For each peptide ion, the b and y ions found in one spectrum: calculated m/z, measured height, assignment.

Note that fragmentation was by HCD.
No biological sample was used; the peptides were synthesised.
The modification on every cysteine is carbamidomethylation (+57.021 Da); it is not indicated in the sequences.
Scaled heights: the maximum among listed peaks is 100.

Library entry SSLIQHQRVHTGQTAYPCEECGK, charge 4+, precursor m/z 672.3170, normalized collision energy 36
147.113 7 y(1)
175.071 4 b(2)
204.134 9 y(2)
288.155 14 b(3)
364.165 22 y(3)
391.644 2 y(6)++
401.239 3 b(4)
440.170 72 y(7)++
491.595 4 b(13)+++
493.208 15 y(4)
521.702 2 y(8)++
525.278 7 b(14)+++
593.826 13 b(10)++
622.250 20 y(5)
644.349 10 b(11)++
666.357 3 b(6)
672.860 17 b(12)++
736.889 50 b(13)++
782.281 39 y(6)
787.413 26 b(14)++
822.932 31 b(15)++
879.333 100 y(7)
904.464 8 b(16)++
950.517 7 b(8)
1042.397 13 y(8)
1049.585 10 b(9)
1186.644 8 b(10)

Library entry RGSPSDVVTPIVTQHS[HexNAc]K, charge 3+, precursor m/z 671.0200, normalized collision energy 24
350.175 21 b(7)++
399.709 51 b(8)++
437.224 8 y(2)
450.233 100 b(9)++
555.301 9 b(11)++
556.801 52 y(8)++
600.274 35 b(6)
604.835 7 b(12)++
607.325 22 y(9)++
699.342 78 b(7)
787.918 29 b(15)++
798.410 81 b(8)
803.389 23 y(5)
899.458 94 b(9)
1109.595 8 b(11)
1112.595 72 y(8)
1208.663 11 b(12)
1213.642 8 y(9)

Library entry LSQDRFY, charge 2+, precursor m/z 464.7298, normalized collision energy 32
182.081 14 y(1)
201.123 10 b(2)
329.150 3 y(2)
364.672 1 y(5)++
485.251 18 y(3)
600.278 27 y(4)
728.336 53 y(5)
747.378 2 b(6)
815.368 100 y(6)

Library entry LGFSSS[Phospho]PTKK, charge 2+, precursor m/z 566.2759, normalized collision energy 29
147.113 68 y(1)
171.113 46 b(2)
275.208 9 y(2)
318.181 31 b(3)
405.213 17 b(4)
407.689 18 y(7)++
473.308 59 y(4)
481.223 75 y(8)++
509.734 89 y(9)++
640.307 9 y(5)
727.339 39 y(6)
814.371 100 y(7)
961.439 36 y(8)
985.439 15 b(9)
1018.461 79 y(9)

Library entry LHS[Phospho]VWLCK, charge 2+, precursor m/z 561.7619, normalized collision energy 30
147.113 19 y(1)
251.150 62 b(2)
307.143 46 y(2)
418.149 5 b(3)
420.228 21 y(3)
505.220 100 y(7)++
517.217 2 b(4)
606.307 22 y(4)
703.296 12 b(5)
705.375 11 y(5)
816.380 9 b(6)
872.374 35 y(6)
976.411 3 b(7)

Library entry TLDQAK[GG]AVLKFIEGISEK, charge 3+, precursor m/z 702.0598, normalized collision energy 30
147.113 6 y(1)
215.139 28 b(2)
276.155 2 y(2)
330.166 9 b(3)
363.187 6 y(3)
458.225 3 b(4)
525.795 8 y(9)++
533.293 6 y(5)
662.336 8 y(6)
667.390 5 y(12)++
775.420 8 y(7)
788.459 14 y(13)++
823.977 32 y(14)++
888.007 17 y(15)++
922.488 14 y(8)
941.505 3 b(8)
945.520 100 y(16)++
1050.583 6 y(9)
1163.667 4 y(10)

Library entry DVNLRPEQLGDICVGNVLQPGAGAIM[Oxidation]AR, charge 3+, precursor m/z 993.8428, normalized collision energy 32
175.119 4 y(1)
215.103 5 b(2)
246.156 2 y(2)
329.146 5 b(3)
393.191 3 y(3)
430.226 21 y(9)++
442.230 1 b(4)
506.276 3 y(4)
533.288 3 b(9)++
577.313 3 y(5)
598.331 24 b(5)
619.312 9 b(11)++
634.334 11 y(6)
675.854 4 b(12)++
705.371 3 y(7)
755.870 5 b(13)++
762.393 9 y(8)
805.404 4 b(14)++
824.426 8 b(7)
833.914 5 b(15)++
859.445 100 y(9)
940.470 16 b(17)++
952.485 9 b(8)
987.504 23 y(10)
1065.569 10 b(9)
1100.588 23 y(11)
1122.590 5 b(10)
1199.656 1 y(12)
1237.617 28 b(11)
1350.701 19 b(12)
1370.721 5 y(14)
1510.732 6 b(13)
1609.800 3 b(14)
1666.822 1 b(15)

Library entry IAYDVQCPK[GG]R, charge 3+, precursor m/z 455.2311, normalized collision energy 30
175.119 20 y(1)
185.128 24 b(2)
257.658 9 y(3)++
337.674 3 y(4)++
348.192 3 b(3)
401.703 5 y(5)++
417.257 2 y(2)
451.237 5 y(6)++
463.219 15 b(4)
508.751 3 y(7)++
514.310 100 y(3)
562.287 11 b(5)
590.282 5 y(8)++
674.340 80 y(4)
690.346 2 b(6)
802.399 47 y(5)
901.467 18 y(6)
1016.494 23 y(7)

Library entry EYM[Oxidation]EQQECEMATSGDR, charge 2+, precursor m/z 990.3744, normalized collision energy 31
175.119 35 y(1)
293.113 12 b(2)
347.167 33 y(3)
434.199 82 y(4)
440.149 29 b(3)
535.247 86 y(5)
606.284 93 y(6)
697.250 14 b(5)
737.325 42 y(7)
866.367 42 y(8)
1026.398 100 y(9)
1155.441 87 y(10)
1283.499 76 y(11)
1411.558 26 y(12)
1540.600 22 y(13)